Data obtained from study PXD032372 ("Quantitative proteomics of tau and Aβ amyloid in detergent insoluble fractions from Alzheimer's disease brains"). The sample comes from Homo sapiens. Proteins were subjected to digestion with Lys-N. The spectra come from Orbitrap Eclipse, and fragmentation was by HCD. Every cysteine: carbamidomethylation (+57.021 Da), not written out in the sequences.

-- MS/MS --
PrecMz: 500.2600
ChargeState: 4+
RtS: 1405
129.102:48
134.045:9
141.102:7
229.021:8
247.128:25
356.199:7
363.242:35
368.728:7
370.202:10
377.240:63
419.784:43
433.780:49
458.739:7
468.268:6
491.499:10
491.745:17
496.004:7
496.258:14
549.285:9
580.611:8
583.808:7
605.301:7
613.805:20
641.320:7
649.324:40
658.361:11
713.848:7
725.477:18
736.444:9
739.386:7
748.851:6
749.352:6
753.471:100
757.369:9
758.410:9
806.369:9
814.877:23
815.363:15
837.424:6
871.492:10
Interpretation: KLKDSEAELQRRHEQM 90%
PTMs: none | Calculated mass: 1997.0113 Da | Error: -0.2 ppm | Share of listed intensity explained: 22% | Bonds covered: 6 of 15 | Taxon: Homo sapiens
What each peak is: 496.004 -> precursor-NH3++++, 496.258 -> precursor-NH3++++ 13C, 549.285 -> y8++, 605.301 -> y9-NH3++, 613.805 -> y9++, 649.324 -> y10++, 713.848 -> y11++, 748.851 -> y12-NH3++, 749.352 -> y12-NH3++ 13C, 757.369 -> y12++, 806.369 -> y13-NH3++, 814.877 -> y13++